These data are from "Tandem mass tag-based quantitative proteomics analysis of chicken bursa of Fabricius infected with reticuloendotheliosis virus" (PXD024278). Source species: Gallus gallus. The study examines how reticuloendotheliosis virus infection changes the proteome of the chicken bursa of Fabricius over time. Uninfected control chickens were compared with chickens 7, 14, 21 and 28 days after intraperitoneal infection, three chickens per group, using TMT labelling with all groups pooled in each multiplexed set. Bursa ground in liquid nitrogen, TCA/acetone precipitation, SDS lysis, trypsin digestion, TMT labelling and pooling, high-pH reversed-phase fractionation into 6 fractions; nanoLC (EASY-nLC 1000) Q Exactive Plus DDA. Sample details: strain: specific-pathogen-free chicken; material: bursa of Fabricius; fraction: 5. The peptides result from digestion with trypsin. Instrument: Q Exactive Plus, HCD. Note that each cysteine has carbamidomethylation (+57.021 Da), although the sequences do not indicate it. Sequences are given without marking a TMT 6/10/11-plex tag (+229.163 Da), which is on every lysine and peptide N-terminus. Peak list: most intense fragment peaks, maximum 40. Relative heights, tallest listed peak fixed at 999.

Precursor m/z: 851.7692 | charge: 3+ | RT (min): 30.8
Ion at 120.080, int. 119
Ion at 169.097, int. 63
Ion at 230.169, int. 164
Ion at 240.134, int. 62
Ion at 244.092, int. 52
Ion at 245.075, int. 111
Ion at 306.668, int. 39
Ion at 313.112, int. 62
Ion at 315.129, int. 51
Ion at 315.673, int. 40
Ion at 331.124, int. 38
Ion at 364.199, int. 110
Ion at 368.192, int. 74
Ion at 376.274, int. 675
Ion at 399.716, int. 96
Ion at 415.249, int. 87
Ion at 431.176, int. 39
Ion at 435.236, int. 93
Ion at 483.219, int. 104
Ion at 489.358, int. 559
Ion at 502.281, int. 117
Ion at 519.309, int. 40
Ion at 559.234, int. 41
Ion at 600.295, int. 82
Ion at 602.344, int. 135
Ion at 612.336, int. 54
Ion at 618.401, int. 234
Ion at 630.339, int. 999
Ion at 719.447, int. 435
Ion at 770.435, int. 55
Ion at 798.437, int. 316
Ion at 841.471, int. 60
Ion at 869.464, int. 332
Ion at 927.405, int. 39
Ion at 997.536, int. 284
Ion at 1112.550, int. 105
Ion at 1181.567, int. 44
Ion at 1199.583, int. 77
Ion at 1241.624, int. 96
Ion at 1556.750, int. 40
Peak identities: 376.274 is y1 +K; 489.358 is y2 +I; 618.401 is y3 +E; 719.447 is y4 +T; 1241.624 is y8; 415.249 is b2 +GQ; 502.281 is b3 +S; 630.339 is b4 +Q; 869.464 is b7 +PAA; 1112.550 is b9 +QD; 1199.583 is b10 +S; 1181.567 is b10-H2O; 602.344 is a4; 841.471 is a7; 169.097 is int. PA; 240.134 is int. PAA; 244.092 is int. QD; 245.075 is int. DE; 313.112 is int. QDS-H2O; 315.129 is int. AQD; 331.124 is int. QDS; 368.192 is int. QPAA; 431.176 is int. DSLD; 483.219 is int. PAAQD; 120.080 is F immonium; 230.169 is whole tag
Match: GQSQPAAQDSLDEFMTEIK
How sure: 0.99
Close rivals: none found
Elemental formula: C104[13C]8H179N25[15N]2O38S
Backbone bonds with an ion: 11 of 18
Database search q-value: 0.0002
Protein: Solute carrier family 4 member 1 adaptor protein (SLC4A1AP, A0A8V0ZCH4)
Position in protein: 420-438
Organism: Gallus gallus
Neutral mass: 2552.286 Da
Order taken from the database: G1-Q2, P5-A7, Q8-D9, D12-M15